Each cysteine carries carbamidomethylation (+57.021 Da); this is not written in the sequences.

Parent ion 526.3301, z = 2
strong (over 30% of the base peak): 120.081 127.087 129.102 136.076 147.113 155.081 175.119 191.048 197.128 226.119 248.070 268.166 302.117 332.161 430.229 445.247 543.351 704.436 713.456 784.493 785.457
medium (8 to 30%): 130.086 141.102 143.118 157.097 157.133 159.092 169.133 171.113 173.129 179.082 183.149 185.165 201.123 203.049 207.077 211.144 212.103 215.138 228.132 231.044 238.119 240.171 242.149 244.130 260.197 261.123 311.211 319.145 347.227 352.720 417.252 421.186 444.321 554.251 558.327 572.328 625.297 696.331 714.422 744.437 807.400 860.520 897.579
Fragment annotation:
mz,ion
147.113,y1+ +K
260.197,y2+ +L
347.227,y3+ +S
543.351,y5+ +PV
713.456,y7+ +GI
784.493,y8+ +A
897.579,y9+ +L
155.081,b2+ +GP
268.166,b3+ +L
129.102,y1-H2O+
130.086,y1-NH3+
127.087,a2+
240.171,a3+
242.149,LAG internal
Top hit: GPLAGIPVSLK
Conf.: 0.99
PTMs: none
Molecular formula: C49H86N12O13
Intensity explained: 32%
Bond coverage: 7 of 10
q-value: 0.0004

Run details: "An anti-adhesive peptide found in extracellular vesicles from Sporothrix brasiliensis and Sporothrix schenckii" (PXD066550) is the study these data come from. Sample source (organism): Sporothrix sp. Proteins were cut into peptides with trypsin. Peptides were fragmented with HCD and the spectra were recorded on Orbitrap Exploris 480.